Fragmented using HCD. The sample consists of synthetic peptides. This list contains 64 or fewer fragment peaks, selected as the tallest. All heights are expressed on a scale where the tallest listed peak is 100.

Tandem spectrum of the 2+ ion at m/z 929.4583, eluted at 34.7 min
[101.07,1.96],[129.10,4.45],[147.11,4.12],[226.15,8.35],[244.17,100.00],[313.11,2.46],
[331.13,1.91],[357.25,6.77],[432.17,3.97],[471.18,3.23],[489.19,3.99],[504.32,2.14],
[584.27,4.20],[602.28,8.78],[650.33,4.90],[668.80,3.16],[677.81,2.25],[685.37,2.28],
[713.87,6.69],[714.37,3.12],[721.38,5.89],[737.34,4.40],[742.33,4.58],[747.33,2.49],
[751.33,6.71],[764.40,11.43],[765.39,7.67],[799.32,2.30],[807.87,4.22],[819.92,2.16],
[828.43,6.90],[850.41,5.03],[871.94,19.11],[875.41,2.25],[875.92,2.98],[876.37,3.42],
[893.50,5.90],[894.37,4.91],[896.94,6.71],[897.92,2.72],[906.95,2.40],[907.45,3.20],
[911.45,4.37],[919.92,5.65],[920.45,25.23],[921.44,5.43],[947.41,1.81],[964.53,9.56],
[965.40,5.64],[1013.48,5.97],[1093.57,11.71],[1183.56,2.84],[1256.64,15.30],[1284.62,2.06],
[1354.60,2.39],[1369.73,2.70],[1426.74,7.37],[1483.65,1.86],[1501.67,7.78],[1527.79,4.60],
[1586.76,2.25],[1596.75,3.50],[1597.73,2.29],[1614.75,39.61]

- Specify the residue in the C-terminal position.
  It is lysine (K).

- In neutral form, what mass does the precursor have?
  The neutral mass is 1856.902 Da, from (m/z − 1.00728) × 2.

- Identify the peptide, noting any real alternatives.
  DSQTGLYEAKC(cam)TFIPK - 0.99

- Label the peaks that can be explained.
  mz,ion
147.11,y(1)+
244.17,y(2)+
357.25,y(3)+
504.32,y(4)+
765.39,y(6)+
893.50,y(7)+
964.53,y(8)+
1093.57,y(9)+
1256.64,y(10)+
1369.73,y(11)+
685.37,y(11)++
1426.74,y(12)+
713.87,y(12)++
1527.79,y(13)+
764.40,y(13)++
828.43,y(14)++
871.94,y(15)++
331.13,b(3)+
432.17,b(4)+
489.19,b(5)+
602.28,b(6)+
894.37,b(8)+
1354.60,b(12)+
677.81,b(12)++
1501.67,b(13)+
751.33,b(13)++
1614.75,b(14)+
807.87,b(14)++
129.10,y(1)-H2O+
226.15,y(2)-H2O+
819.92,y(14)-NH3++
313.11,b(3)-H2O+
471.18,b(5)-H2O+
584.27,b(6)-H2O+
747.33,b(7)-H2O+
876.37,b(8)-H2O+
947.41,b(9)-H2O+
668.80,b(12)-H2O++
1483.65,b(13)-H2O+
742.33,b(13)-H2O++
1596.75,b(14)-H2O+
1597.73,b(14)-NH3+
1586.76,a(14)+
920.45,parent-H2O++
101.07,imm(Q)

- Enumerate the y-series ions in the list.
  y1, y2, y3, y4, y6, y7, y8, y9, y10, y11, y12, y13, y14 and y15.